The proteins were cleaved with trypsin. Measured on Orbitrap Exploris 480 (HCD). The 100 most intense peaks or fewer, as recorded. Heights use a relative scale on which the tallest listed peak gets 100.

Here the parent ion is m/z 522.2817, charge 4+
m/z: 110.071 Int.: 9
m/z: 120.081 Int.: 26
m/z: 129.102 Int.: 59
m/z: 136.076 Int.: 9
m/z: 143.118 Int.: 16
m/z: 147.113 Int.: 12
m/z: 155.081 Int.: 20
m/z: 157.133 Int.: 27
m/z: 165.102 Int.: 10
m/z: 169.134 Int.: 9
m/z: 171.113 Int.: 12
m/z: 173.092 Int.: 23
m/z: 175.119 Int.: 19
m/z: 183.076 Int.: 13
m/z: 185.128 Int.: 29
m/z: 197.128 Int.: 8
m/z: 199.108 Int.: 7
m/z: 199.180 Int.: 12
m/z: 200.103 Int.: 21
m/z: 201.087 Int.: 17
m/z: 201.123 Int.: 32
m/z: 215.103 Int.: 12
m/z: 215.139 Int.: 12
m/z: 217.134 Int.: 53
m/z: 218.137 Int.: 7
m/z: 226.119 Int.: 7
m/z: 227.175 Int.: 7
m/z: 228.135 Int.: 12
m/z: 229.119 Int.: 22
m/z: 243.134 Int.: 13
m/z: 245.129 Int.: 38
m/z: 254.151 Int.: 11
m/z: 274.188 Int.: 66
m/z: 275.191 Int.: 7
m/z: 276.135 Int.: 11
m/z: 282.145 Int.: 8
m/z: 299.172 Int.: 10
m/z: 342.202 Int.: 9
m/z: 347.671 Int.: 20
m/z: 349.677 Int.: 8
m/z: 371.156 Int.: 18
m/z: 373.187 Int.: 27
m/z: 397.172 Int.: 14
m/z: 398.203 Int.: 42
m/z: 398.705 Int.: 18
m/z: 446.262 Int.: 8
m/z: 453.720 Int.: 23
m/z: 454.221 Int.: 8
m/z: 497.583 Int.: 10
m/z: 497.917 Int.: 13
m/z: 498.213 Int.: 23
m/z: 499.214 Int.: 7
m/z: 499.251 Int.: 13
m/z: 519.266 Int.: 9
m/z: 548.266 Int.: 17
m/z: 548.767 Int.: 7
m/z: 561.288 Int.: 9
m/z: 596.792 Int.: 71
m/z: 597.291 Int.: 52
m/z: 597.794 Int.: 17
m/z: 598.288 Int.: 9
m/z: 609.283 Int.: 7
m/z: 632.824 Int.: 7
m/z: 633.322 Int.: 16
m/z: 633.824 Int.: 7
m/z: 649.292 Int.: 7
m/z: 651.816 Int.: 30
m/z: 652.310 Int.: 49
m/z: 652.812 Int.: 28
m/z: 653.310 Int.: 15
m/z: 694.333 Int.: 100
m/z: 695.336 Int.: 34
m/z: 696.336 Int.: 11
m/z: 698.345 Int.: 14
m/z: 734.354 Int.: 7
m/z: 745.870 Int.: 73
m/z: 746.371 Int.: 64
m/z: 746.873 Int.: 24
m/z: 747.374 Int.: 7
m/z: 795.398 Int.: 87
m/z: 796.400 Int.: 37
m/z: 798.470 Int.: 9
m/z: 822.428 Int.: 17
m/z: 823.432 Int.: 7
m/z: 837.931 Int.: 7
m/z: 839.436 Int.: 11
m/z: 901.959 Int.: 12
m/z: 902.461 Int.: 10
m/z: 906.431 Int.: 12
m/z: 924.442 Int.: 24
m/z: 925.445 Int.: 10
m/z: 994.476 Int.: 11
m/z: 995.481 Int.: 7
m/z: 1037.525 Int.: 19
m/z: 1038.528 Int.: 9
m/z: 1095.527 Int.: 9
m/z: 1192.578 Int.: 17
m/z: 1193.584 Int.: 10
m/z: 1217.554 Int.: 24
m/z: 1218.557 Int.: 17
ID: IAVGAAIPEGRPDHAEIDVR
Chance of being right: 0.99
Mods: none
Molecular formula: C90H148N28O29
Calculated mass: 2085.0967 Da
Precursor error: +0.5 ppm
Explained intensity: 20%
Bond coverage: 8 of 19
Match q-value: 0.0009
Order taken from the database: I1-A2, G4-A5, A6-I7, P8-E9, G10-D13, H14-D18
Labelled peaks:
y1 175.119
y2 274.188
y7 839.436
y11²⁺ 632.824
y13²⁺ 745.870
y13³⁺ 497.583
y15²⁺ 837.931
y17²⁺ 901.959
b2 185.128
a2 157.133
immonium H 110.071
y2+i 275.191
y13³⁺+i 497.917
y13²⁺+i 746.371
y13²⁺+2i 746.873
y13²⁺+3i 747.374
y17²⁺+i 902.461